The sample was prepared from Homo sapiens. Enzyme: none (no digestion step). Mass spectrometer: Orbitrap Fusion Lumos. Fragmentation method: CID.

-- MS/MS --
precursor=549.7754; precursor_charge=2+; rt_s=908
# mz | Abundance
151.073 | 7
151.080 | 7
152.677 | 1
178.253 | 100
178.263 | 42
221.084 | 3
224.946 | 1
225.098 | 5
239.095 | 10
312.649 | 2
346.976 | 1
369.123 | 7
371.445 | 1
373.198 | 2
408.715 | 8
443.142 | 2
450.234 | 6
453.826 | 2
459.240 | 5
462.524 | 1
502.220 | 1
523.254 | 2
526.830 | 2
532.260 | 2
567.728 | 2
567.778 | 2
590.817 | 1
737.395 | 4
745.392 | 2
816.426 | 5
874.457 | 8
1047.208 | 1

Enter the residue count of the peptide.
Residues: 9.

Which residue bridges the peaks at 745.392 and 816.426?
Difference 71.034, in line with alanine (A) (residue mass 71.037).

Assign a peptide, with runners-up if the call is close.
SHHRNIATY, 0.99

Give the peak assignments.
y7 at 874.457, b7++ at 408.715, b8-H2O++ at 450.234, b7 at 816.426, b2 at 225.098, b8++ at 459.240, y6 at 737.395, b6 at 745.392, b6++ at 373.198

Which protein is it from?
TRAF2 and NCK-interacting protein kinase (TNIK, Q9UKE5), residues 77 to 85; the same sequence is also encoded elsewhere (other genes: 2).

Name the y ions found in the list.
y6 and y7.

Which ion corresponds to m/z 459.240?
The peak at m/z 459.240 is b8++: the first 8 residues (SHHRNIAT), charge 2+.